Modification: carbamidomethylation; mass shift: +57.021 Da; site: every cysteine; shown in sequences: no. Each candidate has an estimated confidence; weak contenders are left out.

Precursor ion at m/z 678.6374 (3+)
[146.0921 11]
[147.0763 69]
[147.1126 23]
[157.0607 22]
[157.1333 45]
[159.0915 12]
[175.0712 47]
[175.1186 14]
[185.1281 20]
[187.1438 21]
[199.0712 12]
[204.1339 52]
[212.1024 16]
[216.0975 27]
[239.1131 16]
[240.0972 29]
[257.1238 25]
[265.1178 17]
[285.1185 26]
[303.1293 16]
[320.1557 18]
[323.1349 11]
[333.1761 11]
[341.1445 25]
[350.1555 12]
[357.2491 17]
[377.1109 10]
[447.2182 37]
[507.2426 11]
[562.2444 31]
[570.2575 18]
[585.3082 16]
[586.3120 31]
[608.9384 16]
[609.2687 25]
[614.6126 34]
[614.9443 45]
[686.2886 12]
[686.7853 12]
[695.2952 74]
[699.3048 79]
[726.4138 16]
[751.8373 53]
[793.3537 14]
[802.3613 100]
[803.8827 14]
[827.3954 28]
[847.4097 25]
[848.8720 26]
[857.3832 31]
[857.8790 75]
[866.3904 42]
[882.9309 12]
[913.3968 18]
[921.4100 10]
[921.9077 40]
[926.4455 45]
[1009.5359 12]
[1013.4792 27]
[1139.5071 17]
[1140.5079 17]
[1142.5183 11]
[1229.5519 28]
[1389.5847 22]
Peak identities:
a2	147.0763
y1	147.1126
b2-H2O	157.0607
immonium W	159.0915
b2	175.0712
y2	204.1339
internal SQ	216.0975
internal QQ	257.1238
b3-H2O	285.1185
b3	303.1293
y3	333.1761
y6++	350.1555
internal CSE	377.1109
y4	447.2182
y8++	507.2426
y5	562.2444
y11-H2O++	686.2886
y11-NH3++	686.7853
y11++	695.2952
y6	699.3048
y12++	751.8373
y13-H2O++	793.3537
y13++	802.3613
y7	827.3954
y14-H2O++	857.3832
y14-NH3++	857.8790
y14++	866.3904
y15-H2O++	921.4100
y15-NH3++	921.9077
y8	1013.4792
y9	1142.5183
y10	1229.5519
y11	1389.5847
Peptide: SSQQTLCSEWKHDNEGK
How sure: very strong, 99%
Other contenders: n/a
Modified residues: only the fixed ones
Calculated monoisotopic mass: 2032.8909 Da
Share of listed intensity explained: 62%
Neutral mass: 2032.890 Da
Order not fixed by the main ion series: none

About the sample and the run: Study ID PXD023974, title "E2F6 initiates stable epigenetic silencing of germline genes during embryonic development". The analysed material came from Mus musculus. The study asks how the transcription factor E2F6, a PRC1.6 subunit, targets DNA methylation silencing to germline genes in early mouse embryonic development. For the proteomics part, anti-HA immunoprecipitations from nuclear extracts of mouse embryonic stem cells stably expressing 3xHA-E2F6 were compared with immunoprecipitations from untransfected control cells to identify E2F6 interaction partners. Conditions of this sample: strain: E14TG2a embryonic stem cells; material: nuclear extract; genotype: control (no tagged E2F6); treatment: anti-HA immunoprecipitation. Mass spectrometer: Q Exactive Plus.